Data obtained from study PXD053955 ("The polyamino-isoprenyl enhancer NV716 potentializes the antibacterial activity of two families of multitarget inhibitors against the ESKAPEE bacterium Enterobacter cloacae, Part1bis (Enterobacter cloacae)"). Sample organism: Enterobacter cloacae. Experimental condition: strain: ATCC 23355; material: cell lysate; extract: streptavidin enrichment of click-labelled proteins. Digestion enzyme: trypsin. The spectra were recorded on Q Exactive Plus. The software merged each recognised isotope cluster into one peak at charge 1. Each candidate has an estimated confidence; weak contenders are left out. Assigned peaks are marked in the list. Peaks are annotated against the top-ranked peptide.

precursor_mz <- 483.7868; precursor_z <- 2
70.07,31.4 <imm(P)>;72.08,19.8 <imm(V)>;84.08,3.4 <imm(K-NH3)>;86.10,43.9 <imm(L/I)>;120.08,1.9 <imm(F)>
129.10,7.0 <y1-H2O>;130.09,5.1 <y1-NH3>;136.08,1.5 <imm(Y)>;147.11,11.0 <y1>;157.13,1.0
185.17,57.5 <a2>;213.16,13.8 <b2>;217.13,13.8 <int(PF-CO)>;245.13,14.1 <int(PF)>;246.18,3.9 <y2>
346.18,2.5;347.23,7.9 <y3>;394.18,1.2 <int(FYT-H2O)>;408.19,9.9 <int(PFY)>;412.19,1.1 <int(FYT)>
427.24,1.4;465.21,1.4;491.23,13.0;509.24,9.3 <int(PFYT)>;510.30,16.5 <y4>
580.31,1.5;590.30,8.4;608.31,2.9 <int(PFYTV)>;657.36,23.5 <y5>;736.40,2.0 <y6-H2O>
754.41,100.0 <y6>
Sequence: LVPFYTVK
Conf.: 99%
Also possible: n/a
Chemical formula: C49H75N9O11 | Theoretical neutral mass: 965.5586 Da | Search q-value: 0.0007 | Precursor neutral mass: 965.559 Da | Residues whose order the peaks leave open: L1-V2